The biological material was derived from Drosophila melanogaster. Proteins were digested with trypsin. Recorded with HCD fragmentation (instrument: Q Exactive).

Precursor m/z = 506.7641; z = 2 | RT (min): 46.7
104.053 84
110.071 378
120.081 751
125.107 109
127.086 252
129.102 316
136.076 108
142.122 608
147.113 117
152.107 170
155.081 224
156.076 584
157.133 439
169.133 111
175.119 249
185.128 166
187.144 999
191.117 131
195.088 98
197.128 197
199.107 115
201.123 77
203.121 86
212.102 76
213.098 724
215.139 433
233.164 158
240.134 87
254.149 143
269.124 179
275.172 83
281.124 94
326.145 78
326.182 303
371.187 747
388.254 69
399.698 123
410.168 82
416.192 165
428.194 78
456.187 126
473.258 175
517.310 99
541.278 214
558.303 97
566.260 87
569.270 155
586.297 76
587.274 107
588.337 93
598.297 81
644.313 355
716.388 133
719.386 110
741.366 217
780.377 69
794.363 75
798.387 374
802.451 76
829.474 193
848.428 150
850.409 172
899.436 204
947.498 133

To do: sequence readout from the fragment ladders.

Neutral mass 1011.514 Da (precursor m/z 506.7641, 2+).

Starting from water plus a proton (19.018), the y series reads from the C-terminus:
y1 156.076: +137.058 = H
y2 213.098: +57.022 = G
y3 326.182: +113.084 = L/I
y 644.313: +318.131 = unidentified residues
y 741.366: +97.053 = P
y 798.387: +57.021 = G
y 899.436: +101.049 = T
MH+ minus the last y ion: 113.08 = L/I

Result: LTGP[318.131 Da]LGH, incomplete where a mass is shown. Mass does not tell L from I, so L stands for either.

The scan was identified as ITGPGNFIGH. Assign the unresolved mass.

- GNF: calculated 318.133, observed 318.131
The peptide's calculated mass is 1011.514 Da.

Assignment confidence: 99%
Fragment annotation:
156.076 → y1
213.098 → y2
326.182 → y3
644.313 → y6
741.366 → y7
371.187 → y7^2+
798.387 → y8
399.698 → y8^2+
899.436 → y9
215.139 → b2
195.088 → y2-H2O
197.128 → b2-H2O
254.149 → b3-H2O
187.144 → a2
127.086 → GP-CO internal
155.081 → GP internal
212.102 → GPG internal
269.124 → PGN internal
326.145 → GPGN internal
416.192 → PGNF internal
586.297 → PGNFIG internal
110.071 → immonium H
120.081 → immonium F